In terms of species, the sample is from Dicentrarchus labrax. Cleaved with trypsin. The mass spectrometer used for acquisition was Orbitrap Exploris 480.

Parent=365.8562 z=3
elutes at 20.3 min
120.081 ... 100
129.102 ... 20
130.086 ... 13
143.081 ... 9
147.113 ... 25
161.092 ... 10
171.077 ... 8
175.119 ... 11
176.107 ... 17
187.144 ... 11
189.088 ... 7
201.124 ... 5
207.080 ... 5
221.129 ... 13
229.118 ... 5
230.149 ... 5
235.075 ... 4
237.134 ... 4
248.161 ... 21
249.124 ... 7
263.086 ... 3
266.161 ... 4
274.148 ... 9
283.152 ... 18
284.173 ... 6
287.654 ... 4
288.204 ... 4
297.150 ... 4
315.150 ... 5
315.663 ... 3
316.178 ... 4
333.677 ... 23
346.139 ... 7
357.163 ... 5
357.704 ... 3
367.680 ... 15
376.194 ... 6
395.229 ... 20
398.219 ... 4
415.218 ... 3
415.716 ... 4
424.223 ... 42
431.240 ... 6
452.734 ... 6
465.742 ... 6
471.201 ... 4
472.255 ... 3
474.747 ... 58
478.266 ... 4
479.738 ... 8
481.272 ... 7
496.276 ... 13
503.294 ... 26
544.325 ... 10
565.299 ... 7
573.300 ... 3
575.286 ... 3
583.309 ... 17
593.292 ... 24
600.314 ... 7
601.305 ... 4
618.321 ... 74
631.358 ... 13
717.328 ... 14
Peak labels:
120.081: immonium F
175.119: y1
221.129: a2
249.124: b2
283.152: y7^3
367.680: y6^2
376.194: y3
415.218: y7-H2O^2
424.223: y7^2
465.742: y8-H2O^2
472.255: int(ISRD)
474.747: y8^2
717.328: y6-NH3
Proposed peptide: FTISRDNSR
Estimated confidence: 99%
Lower-ranked matches: none
PTMs: none
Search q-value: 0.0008
Precursor neutral mass: 1094.547 Da